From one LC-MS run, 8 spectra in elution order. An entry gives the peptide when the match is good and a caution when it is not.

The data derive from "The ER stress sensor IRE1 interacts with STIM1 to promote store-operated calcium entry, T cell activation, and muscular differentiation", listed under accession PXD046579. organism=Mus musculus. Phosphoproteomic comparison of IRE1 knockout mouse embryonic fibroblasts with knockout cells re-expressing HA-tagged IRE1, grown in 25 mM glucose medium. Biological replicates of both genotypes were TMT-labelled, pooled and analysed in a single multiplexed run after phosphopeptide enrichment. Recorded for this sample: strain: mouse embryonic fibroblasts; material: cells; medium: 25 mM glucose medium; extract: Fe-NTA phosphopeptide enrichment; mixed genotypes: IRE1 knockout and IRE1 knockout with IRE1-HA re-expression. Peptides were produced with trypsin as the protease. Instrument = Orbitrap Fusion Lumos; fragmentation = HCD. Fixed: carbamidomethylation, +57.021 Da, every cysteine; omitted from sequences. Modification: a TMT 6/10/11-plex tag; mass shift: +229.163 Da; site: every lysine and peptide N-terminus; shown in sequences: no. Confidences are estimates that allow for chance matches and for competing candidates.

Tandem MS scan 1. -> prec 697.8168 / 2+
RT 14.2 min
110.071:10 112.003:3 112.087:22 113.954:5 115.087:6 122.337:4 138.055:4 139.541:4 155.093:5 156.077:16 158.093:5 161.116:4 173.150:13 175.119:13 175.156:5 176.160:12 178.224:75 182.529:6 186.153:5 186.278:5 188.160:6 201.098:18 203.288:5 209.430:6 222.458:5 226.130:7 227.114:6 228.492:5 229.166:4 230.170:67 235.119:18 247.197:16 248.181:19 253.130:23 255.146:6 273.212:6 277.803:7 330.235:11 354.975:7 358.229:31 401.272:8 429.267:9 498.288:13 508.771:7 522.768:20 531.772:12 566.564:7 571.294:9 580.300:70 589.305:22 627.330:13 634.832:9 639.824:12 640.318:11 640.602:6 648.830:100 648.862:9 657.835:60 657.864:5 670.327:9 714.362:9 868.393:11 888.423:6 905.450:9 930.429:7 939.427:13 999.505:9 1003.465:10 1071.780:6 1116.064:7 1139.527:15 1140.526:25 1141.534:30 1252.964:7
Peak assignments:
| m/z | ion |
|---|---|
| 156.08 | y1 +H |
| 253.13 | y2 +P |
| 670.33 | y6 |
| 358.23 | b1 +Q |
| 429.27 | b2 +A |
| 235.12 | y2-H2O |
| 868.39 | y8-H3PO4 |
| 939.43 | y9-H3PO4 |
| 498.29 | b3-H3PO4 |
| 627.33 | b4-H3PO4 |
| 714.36 | b5-H3PO4 |
| 888.42 | b7-H3PO4 |
| 522.77 | b8-H3PO4(2+) |
| 571.29 | b9-H3PO4(2+) |
| 330.24 | a1 |
| 401.27 | a2 |
| 648.83 | precursor-H3PO4(2+) |
| 110.07 | imm(H) |
| 112.09 | imm(R-NH3) |
| 230.17 | intact tag |
Rank 1: QAS[+79.9663]ESSSRPH (probable)
Cleavages seen: 5 of 9; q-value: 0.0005; Species: Mus musculus; Observed mass: 1393.619 Da

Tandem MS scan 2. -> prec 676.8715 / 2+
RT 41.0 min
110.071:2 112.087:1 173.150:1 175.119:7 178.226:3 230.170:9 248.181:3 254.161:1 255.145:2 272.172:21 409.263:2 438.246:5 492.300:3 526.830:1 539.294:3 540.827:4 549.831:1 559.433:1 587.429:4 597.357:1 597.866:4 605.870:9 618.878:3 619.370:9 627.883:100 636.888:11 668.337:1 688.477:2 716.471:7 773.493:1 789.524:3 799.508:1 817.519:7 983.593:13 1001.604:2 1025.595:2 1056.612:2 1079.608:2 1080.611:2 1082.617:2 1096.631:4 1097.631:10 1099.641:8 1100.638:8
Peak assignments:
| m/z | ion |
|---|---|
| 175.12 | y1 +R |
| 272.17 | y2 +P |
| 587.43 | b1 +K |
| 716.47 | b2 +E |
| 817.52 | b3 +T |
| 254.16 | y2-H2O |
| 255.15 | y2-NH3 |
| 438.25 | y4-H3PO4 |
| 539.29 | y5-H3PO4 |
| 668.34 | y6-H3PO4 |
| 799.51 | b3-H2O |
| 983.59 | b5-H3PO4 |
| 492.30 | b5-H3PO4(2+) |
| 540.83 | b6-H3PO4(2+) |
| 559.43 | a1 |
| 688.48 | a2 |
| 789.52 | a3 |
| 627.88 | precursor-H3PO4(2+) |
| 112.09 | imm(R-NH3) |
| 230.17 | intact tag |
Rank 1: KETPS[+79.9663]PR (secure)
Cleavages seen: 5 of 6; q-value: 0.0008; Species: Mus musculus; Observed mass: 1351.728 Da

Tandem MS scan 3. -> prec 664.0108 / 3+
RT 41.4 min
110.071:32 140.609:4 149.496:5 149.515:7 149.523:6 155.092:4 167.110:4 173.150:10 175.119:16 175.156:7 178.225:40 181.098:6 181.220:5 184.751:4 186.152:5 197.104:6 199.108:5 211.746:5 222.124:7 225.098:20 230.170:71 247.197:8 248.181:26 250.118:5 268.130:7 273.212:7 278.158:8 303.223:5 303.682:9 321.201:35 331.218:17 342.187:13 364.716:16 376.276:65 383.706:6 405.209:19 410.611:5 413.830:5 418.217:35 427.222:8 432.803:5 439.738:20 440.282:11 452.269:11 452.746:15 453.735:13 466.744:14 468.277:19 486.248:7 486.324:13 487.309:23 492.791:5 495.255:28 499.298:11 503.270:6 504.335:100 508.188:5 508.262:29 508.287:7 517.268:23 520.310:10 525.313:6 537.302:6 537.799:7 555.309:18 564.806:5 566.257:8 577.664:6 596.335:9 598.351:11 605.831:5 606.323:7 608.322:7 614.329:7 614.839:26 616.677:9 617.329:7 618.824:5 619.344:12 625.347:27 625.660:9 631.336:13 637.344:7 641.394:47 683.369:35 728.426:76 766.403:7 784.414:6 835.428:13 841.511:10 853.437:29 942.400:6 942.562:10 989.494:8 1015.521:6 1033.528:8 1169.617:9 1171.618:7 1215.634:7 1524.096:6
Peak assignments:
| m/z | ion |
|---|---|
| 376.28 | y1 +K |
| 504.34 | y2 +Q |
| 641.39 | y3 +H |
| 321.20 | y3(2+) |
| 728.43 | y4 +S |
| 364.72 | y4(2+) |
| 841.51 | y5 +I |
| 942.56 | y6 +T |
| 520.31 | y7(2+) +P |
| 331.22 | b1 +T |
| 468.28 | b2 +H |
| 555.31 | b3 +S |
| 278.16 | b3(2+) |
| 683.37 | b5 +AG |
| 342.19 | b5(2+) |
| 784.41 | b6 +T |
| 486.32 | y2-H2O |
| 487.31 | y2-NH3 |
| 537.30 | b3-H2O |
| 766.40 | b6-H2O |
| 383.71 | b6-H2O(2+) |
| 853.44 | b7-H3PO4 |
| 427.22 | b7-H3PO4(2+) |
| 566.26 | b9-H2O(2+) |
| 303.22 | a1 |
| 440.28 | a2 |
| 181.10 | int PT-H2O |
| 197.10 | int HS-CO |
| 199.11 | int PT |
| 225.10 | int HS |
| 110.07 | imm(H) |
| 230.17 | intact tag |
Rank 1: THSAGTS[+79.9663]PTISHQK (probable); alternatively THSAGT[+79.9663]SPTISHQK (outside chance)
Cleavages seen: 12 of 13; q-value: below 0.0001; Species: Mus musculus; Observed mass: 1989.011 Da

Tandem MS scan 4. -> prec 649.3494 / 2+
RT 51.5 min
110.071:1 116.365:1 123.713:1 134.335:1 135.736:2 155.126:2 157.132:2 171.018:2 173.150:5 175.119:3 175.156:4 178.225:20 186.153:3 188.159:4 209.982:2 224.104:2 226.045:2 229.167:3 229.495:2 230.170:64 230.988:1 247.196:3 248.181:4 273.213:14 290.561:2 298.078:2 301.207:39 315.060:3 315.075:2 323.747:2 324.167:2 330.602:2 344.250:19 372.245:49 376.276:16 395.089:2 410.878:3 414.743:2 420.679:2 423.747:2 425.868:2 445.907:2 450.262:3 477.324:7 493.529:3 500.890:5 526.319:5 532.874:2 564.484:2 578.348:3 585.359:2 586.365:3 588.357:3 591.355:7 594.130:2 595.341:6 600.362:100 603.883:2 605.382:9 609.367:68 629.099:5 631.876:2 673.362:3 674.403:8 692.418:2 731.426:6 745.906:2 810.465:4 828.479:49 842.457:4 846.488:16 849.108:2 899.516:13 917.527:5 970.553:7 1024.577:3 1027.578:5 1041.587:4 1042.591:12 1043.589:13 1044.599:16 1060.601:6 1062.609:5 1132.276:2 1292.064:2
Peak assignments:
| m/z | ion |
|---|---|
| 376.28 | y1 +K |
| 477.32 | y2 +T |
| 605.38 | y3 +Q |
| 301.21 | b1 +A |
| 372.25 | b2 +A |
| 526.32 | b4 +PG |
| 588.36 | y3-NH3 |
| 674.40 | y4-H3PO4 |
| 731.43 | y5-H3PO4 |
| 828.48 | y6-H3PO4 |
| 414.74 | y6-H3PO4(2+) |
| 899.52 | y7-H3PO4 |
| 450.26 | y7-H3PO4(2+) |
| 595.34 | b5-H3PO4 |
| 273.21 | a1 |
| 344.25 | a2 |
| 600.36 | precursor-H3PO4(2+) |
| 230.17 | intact tag |
Rank 1: AAPGS[+79.9663]QTK (secure)
Cleavages seen: 6 of 7; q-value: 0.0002; Species: Mus musculus; Observed mass: 1296.684 Da

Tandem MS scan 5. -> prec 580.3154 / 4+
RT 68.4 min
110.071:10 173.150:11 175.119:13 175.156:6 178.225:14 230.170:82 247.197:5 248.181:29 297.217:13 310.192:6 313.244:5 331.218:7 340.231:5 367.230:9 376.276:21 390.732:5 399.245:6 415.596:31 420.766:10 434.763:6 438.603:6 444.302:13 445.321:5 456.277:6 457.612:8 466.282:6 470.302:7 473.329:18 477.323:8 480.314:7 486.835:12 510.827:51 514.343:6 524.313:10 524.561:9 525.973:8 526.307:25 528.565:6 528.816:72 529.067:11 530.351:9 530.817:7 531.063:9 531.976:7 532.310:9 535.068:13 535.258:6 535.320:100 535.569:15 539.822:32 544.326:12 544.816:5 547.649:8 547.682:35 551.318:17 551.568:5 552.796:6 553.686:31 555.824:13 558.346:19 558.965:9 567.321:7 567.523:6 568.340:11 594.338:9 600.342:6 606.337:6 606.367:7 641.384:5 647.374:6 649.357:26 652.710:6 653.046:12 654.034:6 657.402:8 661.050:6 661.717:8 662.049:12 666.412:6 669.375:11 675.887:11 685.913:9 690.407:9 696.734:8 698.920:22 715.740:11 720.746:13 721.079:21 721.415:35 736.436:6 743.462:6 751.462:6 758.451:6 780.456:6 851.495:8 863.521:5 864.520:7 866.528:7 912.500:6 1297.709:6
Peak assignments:
| m/z | ion |
|---|---|
| 376.28 | y1 +K |
| 445.32 | y3(2+) +KR |
| 297.22 | y3(3+) |
| 340.23 | y4(3+) +E |
| 415.60 | y6(3+) +PE |
| 331.22 | b1 +T |
| 444.30 | b2 +L |
| 558.35 | b3 +N |
| 657.40 | y7-H3PO4(2+) |
| 758.45 | y9-H3PO4(2+) |
| 641.38 | b4-CH4SO |
| 530.35 | a3 |
| 555.82 | precursor-H3PO4(4+) |
| 230.17 | intact tag |
Rank 1: TLNM[+15.9949]TTS[+79.9663]PEEKRK (favoured); alternatively TLNM[+15.9949]TT[+79.9663]SPEEKRK (outside chance); alternatively TLNM[+15.9949]T[+79.9663]TSPEEKRK (outside chance)
Species: Mus musculus; Observed mass: 2317.232 Da

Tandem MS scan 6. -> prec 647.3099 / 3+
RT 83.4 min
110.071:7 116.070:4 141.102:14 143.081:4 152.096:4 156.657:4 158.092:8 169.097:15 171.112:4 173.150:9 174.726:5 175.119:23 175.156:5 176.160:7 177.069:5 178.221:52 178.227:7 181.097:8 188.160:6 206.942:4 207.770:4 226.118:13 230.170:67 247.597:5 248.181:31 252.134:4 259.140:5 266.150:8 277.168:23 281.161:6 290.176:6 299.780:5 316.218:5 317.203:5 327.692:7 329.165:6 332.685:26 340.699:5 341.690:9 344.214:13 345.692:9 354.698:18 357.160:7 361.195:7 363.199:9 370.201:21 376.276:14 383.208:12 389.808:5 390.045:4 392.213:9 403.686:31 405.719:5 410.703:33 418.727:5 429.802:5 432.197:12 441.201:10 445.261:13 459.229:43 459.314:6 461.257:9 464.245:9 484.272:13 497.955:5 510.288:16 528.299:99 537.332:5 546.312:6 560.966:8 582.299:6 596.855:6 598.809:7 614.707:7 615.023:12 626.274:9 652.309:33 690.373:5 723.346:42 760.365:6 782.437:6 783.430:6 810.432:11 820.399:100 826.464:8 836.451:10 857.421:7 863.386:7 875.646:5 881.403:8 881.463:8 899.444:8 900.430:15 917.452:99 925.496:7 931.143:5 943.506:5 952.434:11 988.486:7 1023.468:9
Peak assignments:
| m/z | ion |
|---|---|
| 175.12 | y1 +R |
| 363.20 | y3 +ST |
| 464.25 | y4 +T |
| 652.31 | y6 +GM |
| 723.35 | y7 +A |
| 820.40 | y8 +P |
| 410.70 | y8(2+) |
| 917.45 | y9 +P |
| 459.23 | y9(2+) |
| 988.49 | y10 +A |
| 344.21 | b1 +N |
| 445.26 | b2 +T |
| 626.27 | b3 +T[+79.9663] |
| 881.40 | b6 +PTG |
| 952.43 | b7 +A |
| 1023.47 | b8 +A |
| 158.09 | y1-NH3 |
| 259.14 | y2-NH3 |
| 899.44 | y9-H2O |
| 900.43 | y9-NH3 |
| 528.30 | b3-H3PO4 |
| 863.39 | b6-H2O |
| 925.50 | b8-H3PO4 |
| 316.22 | a1 |
| 141.10 | int AP-CO |
| 143.08 | int AA |
| 169.10 | int AP |
| 226.12 | int PAG |
| 266.15 | int APP |
| 357.16 | int PAGM |
| 230.17 | intact tag |
Rank 1: NTT[+79.9663]PTGAAPPAGMTSTR (probable)
Cleavages seen: 12 of 16; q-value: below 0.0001; Species: Mus musculus; Observed mass: 1938.908 Da

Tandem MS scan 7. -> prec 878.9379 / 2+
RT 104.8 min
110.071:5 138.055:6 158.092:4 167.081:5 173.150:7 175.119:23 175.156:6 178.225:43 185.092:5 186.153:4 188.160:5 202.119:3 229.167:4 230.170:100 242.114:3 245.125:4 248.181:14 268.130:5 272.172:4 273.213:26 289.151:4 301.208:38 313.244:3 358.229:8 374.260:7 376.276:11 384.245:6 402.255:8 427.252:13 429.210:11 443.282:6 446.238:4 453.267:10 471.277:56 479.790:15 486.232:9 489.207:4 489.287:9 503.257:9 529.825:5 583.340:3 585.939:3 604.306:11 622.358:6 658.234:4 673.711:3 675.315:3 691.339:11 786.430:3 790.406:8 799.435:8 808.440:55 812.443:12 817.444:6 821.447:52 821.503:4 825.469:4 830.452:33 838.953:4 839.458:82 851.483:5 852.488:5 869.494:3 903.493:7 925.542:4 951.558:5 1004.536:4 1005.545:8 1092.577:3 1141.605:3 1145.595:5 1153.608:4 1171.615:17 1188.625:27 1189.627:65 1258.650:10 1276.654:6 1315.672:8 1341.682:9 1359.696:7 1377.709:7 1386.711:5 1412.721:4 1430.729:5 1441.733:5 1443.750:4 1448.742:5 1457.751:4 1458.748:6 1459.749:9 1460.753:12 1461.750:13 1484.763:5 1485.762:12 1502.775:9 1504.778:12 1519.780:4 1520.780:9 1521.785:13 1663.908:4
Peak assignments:
| m/z | ion |
|---|---|
| 175.12 | y1 +R |
| 446.24 | y4 +PSS |
| 503.26 | y5 +G |
| 604.31 | y6 +T |
| 691.34 | y7 +S |
| 790.41 | y8 +V |
| 903.49 | y9 +L |
| 1004.54 | y10 +T |
| 1188.63 | y12 +PS |
| 301.21 | b1 +A |
| 402.26 | b2 +T |
| 158.09 | y1-NH3 |
| 245.13 | y2-NH3 |
| 429.21 | y4-NH3 |
| 486.23 | y5-NH3 |
| 384.25 | b2-H2O |
| 471.28 | b3-H3PO4 |
| 869.49 | b7-H3PO4 |
| 273.21 | a1 |
| 374.26 | a2 |
| 242.11 | int GPS |
| 230.17 | intact tag |
Rank 1: ATS[+79.9663]PSTLVSTGPSSR (secure)
Cleavages seen: 11 of 14; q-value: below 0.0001; Species: Mus musculus; Observed mass: 1755.861 Da

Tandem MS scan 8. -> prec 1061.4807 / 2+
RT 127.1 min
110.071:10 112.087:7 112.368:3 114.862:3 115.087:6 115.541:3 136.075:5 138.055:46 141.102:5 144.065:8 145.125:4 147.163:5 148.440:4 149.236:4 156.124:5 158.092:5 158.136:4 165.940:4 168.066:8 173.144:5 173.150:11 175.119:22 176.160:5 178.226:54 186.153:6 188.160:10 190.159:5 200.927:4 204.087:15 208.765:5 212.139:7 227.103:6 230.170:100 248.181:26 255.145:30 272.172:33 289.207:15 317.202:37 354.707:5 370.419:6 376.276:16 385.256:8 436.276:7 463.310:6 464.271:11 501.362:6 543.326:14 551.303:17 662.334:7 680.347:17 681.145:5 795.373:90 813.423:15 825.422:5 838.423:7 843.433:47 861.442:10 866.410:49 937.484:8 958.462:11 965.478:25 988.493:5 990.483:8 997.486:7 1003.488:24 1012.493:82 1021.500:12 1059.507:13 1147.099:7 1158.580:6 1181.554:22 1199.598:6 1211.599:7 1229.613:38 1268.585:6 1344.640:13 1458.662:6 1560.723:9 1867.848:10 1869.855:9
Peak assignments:
| m/z | ion |
|---|---|
| 175.12 | y1 +R |
| 272.17 | y2 +P |
| 385.26 | y3 +L |
| 543.33 | y5 +GT |
| 317.20 | b1 +S |
| 464.27 | b2 +F |
| 551.30 | b3 +S |
| 680.35 | b4 +E |
| 795.37 | b5 +D |
| 866.41 | b6 +A |
| 965.48 | b7 +V |
| 1181.55 | b9 +TD |
| 1268.59 | b10 +S |
| 158.09 | y1-NH3 |
| 255.15 | y2-NH3 |
| 843.43 | y9-H3PO4 |
| 958.46 | y10-H3PO4 |
| 1059.51 | y11-H3PO4 |
| 1158.58 | y12-H3PO4 |
| 1229.61 | y13-H3PO4 |
| 1344.64 | y14-H3PO4 |
| 1560.72 | y16-H3PO4 |
| 662.33 | b4-H2O |
| 289.21 | a1 |
| 436.28 | a2 |
| 937.48 | a7 |
| 1012.49 | precursor-H3PO4(2+) |
| 112.09 | imm(R-NH3) |
| 230.17 | intact tag |
Rank 1: SFSEDAVTDSSGS[+79.9663]GTLPR (uncertain); alternatively SFSEDAVTDSS[+79.9663]GSGTLPR (uncertain)
Species: Mus musculus; Observed mass: 2120.947 Da